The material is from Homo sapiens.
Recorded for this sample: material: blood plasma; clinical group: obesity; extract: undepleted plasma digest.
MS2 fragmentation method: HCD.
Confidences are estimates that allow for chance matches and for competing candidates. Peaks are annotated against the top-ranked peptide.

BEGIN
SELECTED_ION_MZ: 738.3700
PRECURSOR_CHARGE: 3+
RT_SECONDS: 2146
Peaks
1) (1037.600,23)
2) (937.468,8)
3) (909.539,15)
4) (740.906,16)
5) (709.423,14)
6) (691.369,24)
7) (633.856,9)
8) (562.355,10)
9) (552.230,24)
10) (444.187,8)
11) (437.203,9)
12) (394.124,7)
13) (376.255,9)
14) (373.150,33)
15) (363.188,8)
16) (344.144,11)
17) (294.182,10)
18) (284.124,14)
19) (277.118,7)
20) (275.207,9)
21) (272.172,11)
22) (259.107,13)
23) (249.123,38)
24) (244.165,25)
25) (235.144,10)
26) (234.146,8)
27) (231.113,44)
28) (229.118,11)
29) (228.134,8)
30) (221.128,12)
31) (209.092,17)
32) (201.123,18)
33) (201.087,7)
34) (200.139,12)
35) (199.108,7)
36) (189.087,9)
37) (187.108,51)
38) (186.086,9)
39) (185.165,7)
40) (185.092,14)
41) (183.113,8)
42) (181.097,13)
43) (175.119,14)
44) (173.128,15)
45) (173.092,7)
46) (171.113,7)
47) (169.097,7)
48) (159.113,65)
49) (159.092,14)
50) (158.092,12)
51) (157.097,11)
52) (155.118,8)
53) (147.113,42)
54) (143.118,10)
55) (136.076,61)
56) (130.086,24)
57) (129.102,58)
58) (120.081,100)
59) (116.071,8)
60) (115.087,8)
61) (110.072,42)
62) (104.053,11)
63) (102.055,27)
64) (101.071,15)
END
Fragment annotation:
ion	m/z
y1 +K	147.113
y2 +K	275.207
y3 +T	376.255
y5 +SV	562.355
y6 +F	709.423
y8 +SL	909.539
y10 +GA	1037.600
y12++ +TQ	633.856
y13++ +N(deam)	691.369
y14++ +V	740.906
y17++ +DDY	937.468
y1-H2O	129.102
y1-NH3	130.086
b2-H2O	209.092
b4-H2O	437.203
b5-H2O	552.230
a1	102.055
a2	199.108
internal LDD	344.144
internal DDY	394.124
immonium Q	101.071
immonium F	120.081
immonium Y	136.076
Plausible peptides:
- EPLDDYVN(deam)TQGASLFSVTKK: 90%
- EPLDDYVNTQ(deam)GASLFSVTKK: 5%
Modifications: deamidation on N8 | Monoisotopic mass: 2212.0899 Da | Precursor mass error: -0.8 ppm | Intensity explained: 45% | Backbone bonds with an ion: 11 of 19 | Measured neutral mass: 2212.088 Da | Order taken from the database: E1-L3, D4-Y6, T9-Q10, G11-A12, S13-L14, S16-V17